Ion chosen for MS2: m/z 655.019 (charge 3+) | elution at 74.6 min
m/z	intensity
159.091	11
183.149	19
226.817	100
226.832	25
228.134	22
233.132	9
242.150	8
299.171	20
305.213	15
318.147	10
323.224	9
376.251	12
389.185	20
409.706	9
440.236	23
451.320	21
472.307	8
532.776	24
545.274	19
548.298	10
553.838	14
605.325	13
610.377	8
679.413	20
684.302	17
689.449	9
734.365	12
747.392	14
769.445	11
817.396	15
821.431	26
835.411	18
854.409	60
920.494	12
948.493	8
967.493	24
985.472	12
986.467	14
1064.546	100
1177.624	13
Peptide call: LNAVM(ox)IQIPIGLEDQHR (confidence 0.99)
Elemental formula: C85H143N25O26S; Calculated monoisotopic mass: 1962.0357 Da; Bonds covered: 9 of 16; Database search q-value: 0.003; Taxon: Bdellovibrio bacteriovorus; Neutral mass: 1962.035 Da
Peak identities: 440.236 (y3) | 684.302 (y5) | 854.409 (y7) | 967.493 (y8) | 1064.546 (y9) | 532.776 (y9++) | 1177.624 (y10) | 228.134 (b2) | 299.171 (b3) | 545.274 (b5) | 318.147 (AVM(ox) internal) | 389.185 (M(ox)IQ internal)

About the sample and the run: The peptides result from digestion with trypsin. The experiment used Orbitrap Fusion Lumos as its mass spectrometer.